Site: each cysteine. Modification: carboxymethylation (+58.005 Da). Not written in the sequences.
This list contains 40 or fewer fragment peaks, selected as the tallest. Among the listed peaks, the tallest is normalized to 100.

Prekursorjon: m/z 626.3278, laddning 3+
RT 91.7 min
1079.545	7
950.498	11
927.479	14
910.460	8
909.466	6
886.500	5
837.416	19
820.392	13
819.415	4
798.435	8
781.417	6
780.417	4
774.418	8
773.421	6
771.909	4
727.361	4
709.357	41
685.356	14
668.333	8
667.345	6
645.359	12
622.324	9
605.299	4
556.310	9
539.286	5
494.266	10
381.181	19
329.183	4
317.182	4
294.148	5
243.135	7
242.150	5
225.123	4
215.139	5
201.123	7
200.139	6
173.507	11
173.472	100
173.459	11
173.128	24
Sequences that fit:
1. TVQNLEIELQSQLSM[+15.9949]K: 0.99
Elemental formula: C79H137N21O29S; Monoisotopic mass: 1875.9612 Da; Cleavages seen: 12 of 15; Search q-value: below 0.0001; Neutral mass: 1875.962 Da
Matched peaks:
294.148 y2
381.181 y3
494.266 y4
622.324 y5
709.357 y6
837.416 y7
950.498 y8
1079.545 y9
201.123 b2
329.183 b3
556.310 b5
685.356 b6
798.435 b7
927.479 b8
317.182 y3-CH4SO
605.299 y5-NH3
645.359 y6-CH4SO
773.421 y7-CH4SO
820.392 y7-NH3
886.500 y8-CH4SO
539.286 b5-NH3
667.345 b6-H2O
668.333 b6-NH3
781.417 b7-NH3
909.466 b8-H2O
910.460 b8-NH3
173.128 a2
215.139 LE-CO internal
225.123 LE-H2O internal
242.150 LQ internal
243.135 LE internal

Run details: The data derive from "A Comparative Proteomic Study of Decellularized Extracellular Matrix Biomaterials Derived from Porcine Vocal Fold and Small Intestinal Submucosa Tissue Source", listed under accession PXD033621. Derived from Sus scrofa. Conditions of this sample: material: vocal fold; treatment: decellularized. Protein cleavage by trypsin. Source instrument: Orbitrap Fusion.